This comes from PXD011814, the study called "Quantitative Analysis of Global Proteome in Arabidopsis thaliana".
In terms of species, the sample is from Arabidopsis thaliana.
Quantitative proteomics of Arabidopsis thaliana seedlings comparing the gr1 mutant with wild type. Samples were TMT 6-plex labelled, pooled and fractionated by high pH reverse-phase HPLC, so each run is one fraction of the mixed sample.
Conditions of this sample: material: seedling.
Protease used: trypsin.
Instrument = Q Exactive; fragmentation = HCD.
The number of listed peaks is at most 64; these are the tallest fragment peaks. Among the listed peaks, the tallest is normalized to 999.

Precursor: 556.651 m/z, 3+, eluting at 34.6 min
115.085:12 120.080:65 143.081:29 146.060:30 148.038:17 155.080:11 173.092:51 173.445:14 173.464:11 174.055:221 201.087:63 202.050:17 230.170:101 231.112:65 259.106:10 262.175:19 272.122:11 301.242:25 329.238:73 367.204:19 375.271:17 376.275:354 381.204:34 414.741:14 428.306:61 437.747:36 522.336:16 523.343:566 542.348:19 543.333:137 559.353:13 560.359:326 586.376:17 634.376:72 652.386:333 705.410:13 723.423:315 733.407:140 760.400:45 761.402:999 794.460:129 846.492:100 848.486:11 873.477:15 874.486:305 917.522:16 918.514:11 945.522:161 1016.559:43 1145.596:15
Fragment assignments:
376.275 → y1 +K[TMT6plex]
523.343 → y2 +F
262.175 → y2(2+)
652.386 → y3 +E
723.423 → y4 +A
794.460 → y5 +A
329.238 → b1 +[TMT6plex]-V
428.306 → b2 +V
543.333 → b3 +D
761.402 → b4 +W[Dioxidation]
874.486 → b5 +L
945.522 → b6 +A
1016.559 → b7 +A
1145.596 → b8 +E
634.376 → y3-H2O
705.410 → y4-H2O
301.242 → a1
733.407 → a4
846.492 → a5
917.522 → a6
115.085 → internal AA-CO
143.081 → internal AA
173.092 → internal AE-CO
201.087 → internal AE
272.122 → internal AAE
120.080 → imm. F
230.170 → cleaved tag
Best hit: [TMT6plex]-VVDW[Dioxidation]LAAEFK[TMT6plex] (prob. 90%)
Theoretical neutral mass: 1666.9336 Da
Share of listed intensity explained: 81%
Bonds covered: 9 of 9
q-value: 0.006
Observed mass: 1666.931 Da
Residues whose order the peaks leave open: none